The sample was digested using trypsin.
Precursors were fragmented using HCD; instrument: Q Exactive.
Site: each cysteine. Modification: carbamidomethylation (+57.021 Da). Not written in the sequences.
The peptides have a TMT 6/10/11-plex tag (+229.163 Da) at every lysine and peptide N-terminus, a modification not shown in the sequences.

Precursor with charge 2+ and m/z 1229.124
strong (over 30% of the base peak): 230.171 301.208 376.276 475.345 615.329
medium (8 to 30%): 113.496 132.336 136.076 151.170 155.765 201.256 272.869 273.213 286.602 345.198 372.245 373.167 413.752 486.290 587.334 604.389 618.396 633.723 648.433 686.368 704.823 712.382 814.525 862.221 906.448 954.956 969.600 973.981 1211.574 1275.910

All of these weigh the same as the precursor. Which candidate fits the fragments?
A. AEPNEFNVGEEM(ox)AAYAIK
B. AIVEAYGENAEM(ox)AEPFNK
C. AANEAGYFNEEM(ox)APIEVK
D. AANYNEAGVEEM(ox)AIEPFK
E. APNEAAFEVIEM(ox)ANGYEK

Answer: C
Matched fragment ions of the b and y series: 2 for A, 2 for B, 10 for C, 4 for D and 3 for E.

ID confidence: 0.99
Fragment matches:
Imm-Y: 136.08
tag ion: 230.17
a1: 273.21
b1: 301.21
b2: 372.25
y1: 376.28
y2: 475.35
b3: 486.29
a4: 587.33
y3: 604.39
b4: 615.33
b5: 686.37
y5: 814.53
b7: 906.45